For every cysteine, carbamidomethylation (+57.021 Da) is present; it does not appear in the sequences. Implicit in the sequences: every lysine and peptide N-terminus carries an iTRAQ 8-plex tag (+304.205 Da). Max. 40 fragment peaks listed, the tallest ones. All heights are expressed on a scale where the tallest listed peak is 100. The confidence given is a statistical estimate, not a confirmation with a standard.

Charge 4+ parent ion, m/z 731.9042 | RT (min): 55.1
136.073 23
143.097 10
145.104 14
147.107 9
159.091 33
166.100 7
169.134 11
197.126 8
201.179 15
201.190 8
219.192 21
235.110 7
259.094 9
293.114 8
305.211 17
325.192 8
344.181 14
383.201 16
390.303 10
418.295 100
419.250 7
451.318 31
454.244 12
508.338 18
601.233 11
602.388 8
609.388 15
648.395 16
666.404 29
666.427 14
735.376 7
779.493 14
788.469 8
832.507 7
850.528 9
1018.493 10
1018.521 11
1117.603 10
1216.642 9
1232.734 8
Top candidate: IPSWN(+0.98)N(+0.98)VVLAYEPVWAIGTGK - 0.98
Calculated mass: 2923.5945 Da | Precursor error: -2.3 ppm | Matched intensity: 67% | Bond coverage: 13 of 20 | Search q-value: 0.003 | Neutral mass: 2923.588 Da | Residues the ladder does not order: P2-S3, L9-E12, P13-W15
Peak assignments: immonium Y at 136.073; immonium W at 159.091; int(YE) at 293.114; tag ion at 305.211; y4-NH3(2+) at 325.192; a1 at 390.303; b1 at 418.295; y1 at 451.318; int(PVWA) at 454.244; y2 at 508.338; b3 at 602.388; y3 at 609.388; y4-H2O at 648.395; y4 at 666.404; y5 at 779.493; b4 at 788.469; y6-H2O at 832.507; y6 at 850.528; b6 at 1018.521; b7 at 1117.603; b8 at 1216.642; y9 at 1232.734

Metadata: Species sampled: Arachis hypogaea. Sample conditions: run type: fraction series; material: shell; extract: high-pH reversed-phase peptide fraction; itraq channels: mixed treatment conditions. The protease used was trypsin. What were the spectra measured on? TripleTOF 5600.